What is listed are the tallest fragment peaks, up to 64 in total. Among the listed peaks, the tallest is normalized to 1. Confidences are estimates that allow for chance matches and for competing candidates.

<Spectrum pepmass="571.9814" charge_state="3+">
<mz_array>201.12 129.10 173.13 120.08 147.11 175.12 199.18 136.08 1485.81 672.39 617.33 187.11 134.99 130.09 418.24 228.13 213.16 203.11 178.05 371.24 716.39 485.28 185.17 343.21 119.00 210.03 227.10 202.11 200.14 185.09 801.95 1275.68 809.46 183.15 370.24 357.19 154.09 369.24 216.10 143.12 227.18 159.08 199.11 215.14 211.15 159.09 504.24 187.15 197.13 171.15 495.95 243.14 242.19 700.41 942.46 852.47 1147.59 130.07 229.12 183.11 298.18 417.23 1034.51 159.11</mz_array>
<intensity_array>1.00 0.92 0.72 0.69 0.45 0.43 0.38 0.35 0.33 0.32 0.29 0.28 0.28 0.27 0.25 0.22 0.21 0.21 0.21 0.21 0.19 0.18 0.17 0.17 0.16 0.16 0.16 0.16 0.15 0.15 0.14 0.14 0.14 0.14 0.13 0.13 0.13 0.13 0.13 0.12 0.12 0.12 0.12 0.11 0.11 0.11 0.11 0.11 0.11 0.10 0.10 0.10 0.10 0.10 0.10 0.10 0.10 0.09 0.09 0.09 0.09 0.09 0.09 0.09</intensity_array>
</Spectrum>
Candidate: DLPLKLNQW(diox)NSVVR
Posterior probability: 35%
Runners-up: none found
Precursor neutral mass: 1712.922 Da
Assignments: 159.09: immonium W; 175.12: y1; 201.12: a2; 229.12: b2; 298.18: a3; 495.95: y12(3+); 1034.51: y8; 1147.59: y9; 1275.68: y10; 1485.81: y12

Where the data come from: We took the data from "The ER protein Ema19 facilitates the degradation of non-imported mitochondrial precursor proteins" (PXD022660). Species in the dataset: Chlamydomonas reinhardtii and Saccharomyces cerevisiae. Sample details: material: cell lysate; medium: full medium with 2% glucose; extract: GFP-Trap co-immunoprecipitation, on-bead tryptic digest. The peptides come from proteins digested with trypsin. The data come from Q Exactive HF. Processing: isotope clusters collapsed and converted to charge 1; other peaks left as measured.